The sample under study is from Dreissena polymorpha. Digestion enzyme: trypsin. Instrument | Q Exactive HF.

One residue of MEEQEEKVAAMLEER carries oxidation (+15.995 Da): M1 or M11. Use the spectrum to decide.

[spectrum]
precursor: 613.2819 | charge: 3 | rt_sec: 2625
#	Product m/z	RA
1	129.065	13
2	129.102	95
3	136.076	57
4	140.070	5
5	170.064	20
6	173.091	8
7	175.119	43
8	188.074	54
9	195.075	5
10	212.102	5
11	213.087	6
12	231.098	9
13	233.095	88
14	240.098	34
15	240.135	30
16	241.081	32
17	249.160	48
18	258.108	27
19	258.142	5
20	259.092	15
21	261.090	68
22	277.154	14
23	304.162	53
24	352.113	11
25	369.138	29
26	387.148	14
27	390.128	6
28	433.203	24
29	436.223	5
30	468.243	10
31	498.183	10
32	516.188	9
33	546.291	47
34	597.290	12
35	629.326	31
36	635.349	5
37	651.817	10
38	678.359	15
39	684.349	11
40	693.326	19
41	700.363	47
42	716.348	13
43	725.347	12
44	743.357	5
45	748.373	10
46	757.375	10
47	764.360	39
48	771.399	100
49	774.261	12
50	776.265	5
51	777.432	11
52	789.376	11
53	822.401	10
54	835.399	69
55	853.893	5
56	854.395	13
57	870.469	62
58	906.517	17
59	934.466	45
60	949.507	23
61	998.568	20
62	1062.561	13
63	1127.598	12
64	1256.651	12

The peptide is MEEQEEKVAAM[Oxidation]LEER; the site is M11. Placement on M11 fits b2+ at 261.090, y7+ at 835.399 and y8+ at 934.466; placement on M1 does not.

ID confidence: near certain
Ions assigned:
175.119: y1+
233.095: a2+
261.090: b2+
304.162: y2+
369.138: EEQ-H2O internal
387.148: EEQ internal
390.128: b3+
433.203: y3+
546.291: y4+
629.326: y5-CH4SO+
651.817: y11-H2O++
693.326: y5+
700.363: y6-CH4SO+
716.348: y12-NH3++
757.375: y13-CH4SO++
764.360: y6+
771.399: y7-CH4SO+
789.376: y13++
835.399: y7+
853.893: y14++
870.469: y8-CH4SO+
934.466: y8+
998.568: y9-CH4SO+
1062.561: y9+
1127.598: y10-CH4SO+
1256.651: y11-CH4SO+